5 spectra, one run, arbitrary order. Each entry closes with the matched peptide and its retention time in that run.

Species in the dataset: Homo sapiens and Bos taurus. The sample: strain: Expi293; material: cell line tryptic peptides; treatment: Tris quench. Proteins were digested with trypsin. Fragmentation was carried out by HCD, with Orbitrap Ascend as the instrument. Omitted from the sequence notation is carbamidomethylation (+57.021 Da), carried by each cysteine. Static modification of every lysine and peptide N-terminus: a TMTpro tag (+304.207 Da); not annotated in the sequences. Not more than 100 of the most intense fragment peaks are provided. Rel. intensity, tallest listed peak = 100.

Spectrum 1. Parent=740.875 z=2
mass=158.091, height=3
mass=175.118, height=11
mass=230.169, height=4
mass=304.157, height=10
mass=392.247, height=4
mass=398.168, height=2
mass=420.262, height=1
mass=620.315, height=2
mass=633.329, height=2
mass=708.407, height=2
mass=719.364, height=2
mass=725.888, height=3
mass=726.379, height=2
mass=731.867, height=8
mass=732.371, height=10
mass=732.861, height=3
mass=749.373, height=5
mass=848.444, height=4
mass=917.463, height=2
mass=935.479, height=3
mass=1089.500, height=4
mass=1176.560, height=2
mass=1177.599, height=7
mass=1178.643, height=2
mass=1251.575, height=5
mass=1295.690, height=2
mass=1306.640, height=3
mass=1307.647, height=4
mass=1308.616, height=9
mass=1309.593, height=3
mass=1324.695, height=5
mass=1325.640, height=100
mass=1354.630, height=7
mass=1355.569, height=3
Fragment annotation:
- y1 +R, 175.118
- y2 +E, 304.157
- y5 +SIE, 633.329
- y10, 1089.500
- b1 +S, 392.247
- b5, 749.373
- b6 +V, 848.444
- b7 +S, 935.479
- b9 +IE, 1177.599
- b10 +E, 1306.640
- y1-NH3, 158.091
- b7-H2O, 917.463
- parent-H2O²⁺, 731.867
- parent-NH3²⁺, 732.371
- b10 M+1, 1307.647
Assignment: SGGNEVSIEER
Match confidence: 99%
RT (min): 32.5

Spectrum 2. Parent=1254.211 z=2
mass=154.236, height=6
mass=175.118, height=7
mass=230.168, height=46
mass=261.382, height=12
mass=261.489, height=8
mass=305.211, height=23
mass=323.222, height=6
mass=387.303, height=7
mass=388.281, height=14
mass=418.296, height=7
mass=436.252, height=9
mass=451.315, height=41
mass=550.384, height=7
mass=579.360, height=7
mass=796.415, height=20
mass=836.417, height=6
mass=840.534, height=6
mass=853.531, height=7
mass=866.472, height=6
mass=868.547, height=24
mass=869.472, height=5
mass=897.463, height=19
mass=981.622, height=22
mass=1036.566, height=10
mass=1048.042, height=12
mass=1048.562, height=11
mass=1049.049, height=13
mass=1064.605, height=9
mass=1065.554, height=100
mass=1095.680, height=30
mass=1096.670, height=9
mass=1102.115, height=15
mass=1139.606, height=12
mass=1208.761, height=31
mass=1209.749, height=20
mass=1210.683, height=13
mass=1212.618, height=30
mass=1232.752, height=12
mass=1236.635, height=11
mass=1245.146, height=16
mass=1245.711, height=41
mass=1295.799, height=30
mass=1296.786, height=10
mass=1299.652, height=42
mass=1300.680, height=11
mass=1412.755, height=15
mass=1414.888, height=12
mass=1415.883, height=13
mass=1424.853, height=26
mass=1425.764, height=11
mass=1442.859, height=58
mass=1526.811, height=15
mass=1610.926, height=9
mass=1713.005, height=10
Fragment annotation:
- y1 +K, 451.315
- y4 +GCQ, 796.415
- y5 +T, 897.463
- y7 +PA, 1065.554
- y8 +F, 1212.618
- y9 +S, 1299.652
- y10 +I, 1412.755
- y11 +N, 1526.811
- y13²⁺ +KL, 1036.566
- b1 +M, 436.252
- b2 +K, 868.547
- b3 +L, 981.622
- b4 +N, 1095.680
- b5 +I, 1208.761
- b6 +S, 1295.799
- b7 +F, 1442.859
- b9 +PA, 1610.926
- y7-NH3, 1048.562
- b7-H2O, 1424.853
- parent-NH3²⁺, 1245.711
- tag ion, 305.211
Assignment: MKLNISFPATGCQK
Match confidence: 99%
RT (min): 64.0

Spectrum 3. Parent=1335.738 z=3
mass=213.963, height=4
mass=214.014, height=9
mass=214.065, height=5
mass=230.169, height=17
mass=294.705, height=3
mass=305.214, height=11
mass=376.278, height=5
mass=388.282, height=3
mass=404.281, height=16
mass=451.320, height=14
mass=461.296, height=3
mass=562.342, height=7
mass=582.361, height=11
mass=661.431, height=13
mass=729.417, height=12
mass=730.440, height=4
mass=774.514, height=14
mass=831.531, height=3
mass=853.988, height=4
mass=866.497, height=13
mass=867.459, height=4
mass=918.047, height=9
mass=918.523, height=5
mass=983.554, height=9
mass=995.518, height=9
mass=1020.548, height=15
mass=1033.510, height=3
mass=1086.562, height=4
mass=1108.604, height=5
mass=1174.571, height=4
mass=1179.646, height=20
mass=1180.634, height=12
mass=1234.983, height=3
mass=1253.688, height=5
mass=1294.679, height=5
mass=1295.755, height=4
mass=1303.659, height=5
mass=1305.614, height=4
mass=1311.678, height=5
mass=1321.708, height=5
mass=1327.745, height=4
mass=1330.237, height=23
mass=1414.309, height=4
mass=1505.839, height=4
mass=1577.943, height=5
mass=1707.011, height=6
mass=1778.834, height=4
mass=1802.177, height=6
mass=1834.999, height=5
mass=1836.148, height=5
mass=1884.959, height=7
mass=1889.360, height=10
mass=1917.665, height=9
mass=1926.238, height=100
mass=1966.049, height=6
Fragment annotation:
- y1 +K, 451.320
- y2 +M, 582.361
- y3 +F, 729.417
- y4 +H, 866.497
- y5 +E, 995.518
- y6 +I, 1108.604
- y7 +A, 1179.646
- y8 +D, 1294.679
- y12²⁺, 1020.548
- b1 +V, 404.281
- b2 +G, 461.296
- b3 +T, 562.342
- b4 +V, 661.431
- b5 +I, 774.514
- b6 +G, 831.531
- b11, 1707.011
- b12²⁺ +Q, 918.047
- b13²⁺ +M, 983.554
- b20²⁺, 1505.839
- tag ion, 305.214
Assignment: VGTVIGSNKLEQMPSKEDAIEHFMK
Match confidence: 99%
RT (min): 68.0

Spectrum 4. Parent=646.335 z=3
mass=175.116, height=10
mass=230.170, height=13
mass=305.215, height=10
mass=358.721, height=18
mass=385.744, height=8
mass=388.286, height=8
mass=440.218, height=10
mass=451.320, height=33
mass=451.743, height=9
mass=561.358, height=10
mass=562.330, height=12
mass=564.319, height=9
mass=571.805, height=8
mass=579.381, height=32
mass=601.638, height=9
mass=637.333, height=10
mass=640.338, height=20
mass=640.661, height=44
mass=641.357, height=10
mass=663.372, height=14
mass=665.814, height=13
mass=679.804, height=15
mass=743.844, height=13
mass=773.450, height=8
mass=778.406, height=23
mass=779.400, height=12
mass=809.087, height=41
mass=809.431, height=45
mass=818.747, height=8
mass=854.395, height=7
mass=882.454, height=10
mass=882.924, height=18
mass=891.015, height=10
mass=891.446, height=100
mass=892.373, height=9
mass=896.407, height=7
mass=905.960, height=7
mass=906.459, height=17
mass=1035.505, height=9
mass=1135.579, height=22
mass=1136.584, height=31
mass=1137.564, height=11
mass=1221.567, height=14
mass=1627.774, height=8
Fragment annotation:
- y1 +K, 451.320
- y2 +Q, 579.381
- y3²⁺ +H, 358.721
- y4 +G, 773.450
- b2 +MQ, 564.319
- b3 +V, 663.372
- b4 +D, 778.406
- b5 +Q, 906.459
- b6 +E, 1035.505
- b8 +EG, 1221.567
- b9²⁺ +H, 679.804
- b10²⁺ +Q, 743.844
- parent-H2O³⁺, 640.338
- parent-NH3³⁺, 640.661
- tag ion, 305.215
Assignment: MQVDQEEGHQK
Match confidence: 99%
RT (min): 32.1

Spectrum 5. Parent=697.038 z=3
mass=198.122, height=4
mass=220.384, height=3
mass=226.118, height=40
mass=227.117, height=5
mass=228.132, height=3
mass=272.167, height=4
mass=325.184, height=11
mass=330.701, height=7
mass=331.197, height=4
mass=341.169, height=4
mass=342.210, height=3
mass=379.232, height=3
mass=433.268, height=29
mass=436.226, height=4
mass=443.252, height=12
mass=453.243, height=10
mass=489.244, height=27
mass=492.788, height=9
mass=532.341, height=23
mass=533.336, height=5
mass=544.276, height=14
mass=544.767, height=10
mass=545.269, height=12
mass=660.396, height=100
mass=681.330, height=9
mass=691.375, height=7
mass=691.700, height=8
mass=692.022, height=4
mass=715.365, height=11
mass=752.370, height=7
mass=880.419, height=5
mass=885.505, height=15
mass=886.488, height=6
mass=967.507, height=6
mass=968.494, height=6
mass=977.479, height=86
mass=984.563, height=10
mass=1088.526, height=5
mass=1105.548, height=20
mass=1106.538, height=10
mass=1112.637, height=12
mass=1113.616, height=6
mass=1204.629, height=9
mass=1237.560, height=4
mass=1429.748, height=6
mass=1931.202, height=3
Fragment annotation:
- y2 +PR, 272.167
- y5 +SQG, 544.276
- y6 +H, 681.330
- y6²⁺, 341.169
- y7 +A, 752.370
- y8 +Q, 880.419
- y9 +P, 977.479
- y9²⁺, 489.244
- y10 +Q, 1105.548
- y11 +V, 1204.629
- y13 +PQ, 1429.748
- y13²⁺, 715.365
- b1 +Q, 433.268
- b2 +V, 532.341
- b3 +Q, 660.396
- b5 +PQ, 885.505
- b6 +V, 984.563
- b7 +Q, 1112.637
- y10-NH3, 1088.526
- y10-NH3²⁺, 544.767
- parent-NH3³⁺, 691.375
- int QP-CO, 198.122
- int QP, 226.118
- int VQ, 228.132
- int VQP, 325.184
- int VQPQ, 453.243
- y10-NH3²⁺ M+1, 545.269
Assignment: QVQPQVQPQAHSQGPR
Match confidence: 99%
RT (min): 28.1